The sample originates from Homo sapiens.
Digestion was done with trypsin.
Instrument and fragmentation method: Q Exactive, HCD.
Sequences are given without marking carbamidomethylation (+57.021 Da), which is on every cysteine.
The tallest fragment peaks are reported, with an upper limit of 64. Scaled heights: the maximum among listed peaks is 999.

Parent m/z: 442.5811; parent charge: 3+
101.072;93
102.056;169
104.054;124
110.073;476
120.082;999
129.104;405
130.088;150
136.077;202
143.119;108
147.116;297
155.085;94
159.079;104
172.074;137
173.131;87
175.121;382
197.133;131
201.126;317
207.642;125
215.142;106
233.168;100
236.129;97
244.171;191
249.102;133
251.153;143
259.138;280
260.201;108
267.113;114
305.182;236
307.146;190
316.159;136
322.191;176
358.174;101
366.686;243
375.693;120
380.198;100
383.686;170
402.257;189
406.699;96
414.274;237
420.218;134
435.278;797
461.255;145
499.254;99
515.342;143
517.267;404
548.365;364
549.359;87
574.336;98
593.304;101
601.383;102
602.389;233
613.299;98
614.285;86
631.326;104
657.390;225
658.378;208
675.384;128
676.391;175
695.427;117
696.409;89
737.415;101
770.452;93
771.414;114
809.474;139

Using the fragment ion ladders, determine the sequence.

Precursor at m/z 442.5811 and 3+, hence neutral mass 1324.721 Da.

y series from the C-terminal end, starting value H2O + H+ (19.018):
y1 175.121: +156.103 = R
y2 322.191: +147.070 = F
y3 435.278: +113.087 = L/I
y4 548.365: +113.087 = L/I
y5 695.427: +147.062 = F
y6 809.474: +114.047 = N
From the final y ion to the whole peptide (MH+): 516.25 = an open gap

b ladder, starting at 1.007 for a proton, read from the N-terminus:
b2 267.113: +266.106 = possibly E + H
b3 380.198: +113.085 = L/I

From b 380.198, y 809.474 and the neutral mass: 137.06 = H

These singly charged ions give only part of the sequence: [266.106]LHNFLLFR. Mass does not tell L from I, so L stands for either.

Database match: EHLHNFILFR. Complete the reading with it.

EH accounts for the 266.106 gap (calc. 266.102).
Peptide mass: 1324.704 Da (calculated).

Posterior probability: 99%
What each peak is: 120.082 immonium F, 435.278 y3+, 110.073 immonium H, 175.121 y1+, 548.365 y4+, 307.146 b5-H2O++, 322.191 y2+, 102.056 a1+, 809.474 y6+, 316.159 b5++, 249.102 b2-H2O+, 695.427 y5+, 267.113 b2+, 380.198 b3+, 499.254 b4-H2O+, 613.299 b5-H2O+